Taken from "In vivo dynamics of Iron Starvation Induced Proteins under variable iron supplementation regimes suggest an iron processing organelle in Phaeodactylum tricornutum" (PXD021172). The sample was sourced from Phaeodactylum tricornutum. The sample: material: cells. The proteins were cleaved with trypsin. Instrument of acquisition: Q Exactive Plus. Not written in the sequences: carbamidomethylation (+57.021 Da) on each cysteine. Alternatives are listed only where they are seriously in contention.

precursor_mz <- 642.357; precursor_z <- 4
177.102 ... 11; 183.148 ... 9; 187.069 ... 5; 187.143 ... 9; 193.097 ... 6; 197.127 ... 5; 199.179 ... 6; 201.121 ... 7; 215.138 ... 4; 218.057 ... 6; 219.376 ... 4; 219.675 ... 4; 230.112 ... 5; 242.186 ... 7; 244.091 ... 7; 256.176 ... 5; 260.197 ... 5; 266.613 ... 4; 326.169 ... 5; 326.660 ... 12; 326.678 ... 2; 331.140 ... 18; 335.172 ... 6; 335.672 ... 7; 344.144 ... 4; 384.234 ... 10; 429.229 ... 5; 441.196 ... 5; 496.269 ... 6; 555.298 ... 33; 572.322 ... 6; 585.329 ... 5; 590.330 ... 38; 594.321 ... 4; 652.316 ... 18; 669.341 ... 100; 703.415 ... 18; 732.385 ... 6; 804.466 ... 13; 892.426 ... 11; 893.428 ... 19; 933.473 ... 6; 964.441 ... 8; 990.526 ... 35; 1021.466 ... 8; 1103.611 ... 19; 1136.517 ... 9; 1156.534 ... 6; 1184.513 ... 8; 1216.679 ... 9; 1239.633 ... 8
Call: RVQGNNPLDDLKLLGETIGCLIK [99%]
PTMs: only the fixed ones; Share of listed intensity explained: 66%; Bonds covered: 11 of 22; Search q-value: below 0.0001; Taxon: Phaeodactylum tricornutum; Neutral mass: 2565.399 Da; Residues whose order the peaks leave open: R1-V2, G4-N5, P7-L13, G15-E16, G19-C20, I22-K23
Annotated peaks: 260.197 (y2), 187.143 (y3^2), 590.330 (y5), 703.415 (y6), 804.466 (y7), 990.526 (y9), 1103.611 (y10), 256.176 (b2), 384.234 (b3), 555.298 (b5), 669.341 (b6), 335.172 (b6^2), 242.186 (y2-H2O), 652.316 (b6-NH3), 326.169 (b6-H2O^2), 326.660 (b6-NH3^2), 187.069 (internal-GE), 197.127 (internal-TI-H2O), 215.138 (internal-TI), 218.057 (internal-GC), 331.140 (internal-IGC), 344.144 (internal-LDD), 441.196 (internal-PLDD)